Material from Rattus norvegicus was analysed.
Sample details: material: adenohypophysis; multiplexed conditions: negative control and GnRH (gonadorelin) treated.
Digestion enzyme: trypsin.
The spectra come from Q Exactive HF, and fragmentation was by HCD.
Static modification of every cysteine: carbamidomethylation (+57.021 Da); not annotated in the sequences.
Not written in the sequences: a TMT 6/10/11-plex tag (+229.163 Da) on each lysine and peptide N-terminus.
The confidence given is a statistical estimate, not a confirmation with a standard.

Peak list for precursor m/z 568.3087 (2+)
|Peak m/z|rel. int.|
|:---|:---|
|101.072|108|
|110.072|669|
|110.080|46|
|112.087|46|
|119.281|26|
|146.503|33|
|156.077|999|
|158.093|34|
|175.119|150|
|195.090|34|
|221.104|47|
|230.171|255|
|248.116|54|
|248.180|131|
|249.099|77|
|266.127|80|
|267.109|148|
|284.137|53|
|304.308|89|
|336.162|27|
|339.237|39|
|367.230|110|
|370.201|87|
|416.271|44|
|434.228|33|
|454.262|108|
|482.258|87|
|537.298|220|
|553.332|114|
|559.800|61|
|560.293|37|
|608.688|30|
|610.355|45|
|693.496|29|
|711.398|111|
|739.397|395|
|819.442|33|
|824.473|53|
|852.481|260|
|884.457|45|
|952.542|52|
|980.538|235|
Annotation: y1 (156.077), y2 (284.137), b1 (367.230), b2 (454.262), b3 (553.332), b4 (610.355), b5 (739.397), b5^2+ (370.201), b6 (852.481), b7 (980.538), y2-H2O (266.127), y2-NH3 (267.109), b7-NH3^2+ (482.258), a1 (339.237), a5 (711.398), a7 (952.542), parent-NH3^2+ (559.800), imm(Q) (101.072), imm(H) (110.072), tag ion (230.171)
Peptide call: HSVGELQH [very high]
Chemical formula: C46[13C]4H79N14[15N]O15
Monoisotopic mass: 1134.5985 Da
Cleavages seen: 7 of 7
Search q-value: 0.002
Neutral mass: 1134.603 Da